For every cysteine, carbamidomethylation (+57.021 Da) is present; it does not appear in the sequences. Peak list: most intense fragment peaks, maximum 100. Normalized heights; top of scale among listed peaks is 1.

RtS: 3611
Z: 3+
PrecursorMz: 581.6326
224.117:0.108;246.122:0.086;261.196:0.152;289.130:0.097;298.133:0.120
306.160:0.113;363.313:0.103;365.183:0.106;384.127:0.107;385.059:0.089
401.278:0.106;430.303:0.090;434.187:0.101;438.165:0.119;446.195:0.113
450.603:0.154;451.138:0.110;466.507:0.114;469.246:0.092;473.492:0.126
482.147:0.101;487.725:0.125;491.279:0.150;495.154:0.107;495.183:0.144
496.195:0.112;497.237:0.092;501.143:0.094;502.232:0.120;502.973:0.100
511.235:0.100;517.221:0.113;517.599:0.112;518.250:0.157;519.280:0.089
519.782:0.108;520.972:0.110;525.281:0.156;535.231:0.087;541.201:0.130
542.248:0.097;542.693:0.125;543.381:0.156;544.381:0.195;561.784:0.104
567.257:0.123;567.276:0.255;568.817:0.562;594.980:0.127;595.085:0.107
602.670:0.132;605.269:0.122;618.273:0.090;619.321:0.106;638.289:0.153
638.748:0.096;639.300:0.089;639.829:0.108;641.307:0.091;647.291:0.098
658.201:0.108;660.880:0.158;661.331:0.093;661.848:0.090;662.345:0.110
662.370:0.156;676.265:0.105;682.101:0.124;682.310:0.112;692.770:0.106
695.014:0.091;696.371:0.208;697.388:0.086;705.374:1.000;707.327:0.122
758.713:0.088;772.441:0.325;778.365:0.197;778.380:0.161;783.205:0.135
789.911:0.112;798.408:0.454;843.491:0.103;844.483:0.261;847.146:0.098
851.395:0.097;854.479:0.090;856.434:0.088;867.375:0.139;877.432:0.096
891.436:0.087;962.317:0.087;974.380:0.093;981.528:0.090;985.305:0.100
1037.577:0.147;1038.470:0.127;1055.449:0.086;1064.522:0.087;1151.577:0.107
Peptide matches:
  FWSWVGHANDIGLLK	secure
Modified residues: none
Molecular formula: C84H119N21O20
Calculated mass: 1741.8940 Da
Cleavages seen: 9 of 14
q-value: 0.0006
Precursor neutral mass: 1741.876 Da
Fragment matches:
  306.160 a2
  430.303 y4
  519.280 y10^2
  519.782 y10^2 isotope
  543.381 y5
  568.817 y11^2
  661.848 y12^2
  662.345 y12^2 isotope
  696.371 y13-H2O^2
  705.374 y13^2
  772.441 y7
  789.911 b14-H2O^2
  798.408 y14^2
  843.491 y8
  1037.577 y10

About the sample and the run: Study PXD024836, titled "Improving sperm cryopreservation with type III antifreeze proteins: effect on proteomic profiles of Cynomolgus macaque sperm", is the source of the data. The sample: organism: Macaca fascicularis; material: sperm. Protein digestion was performed with trypsin. Spectrometer: timsTOF Pro.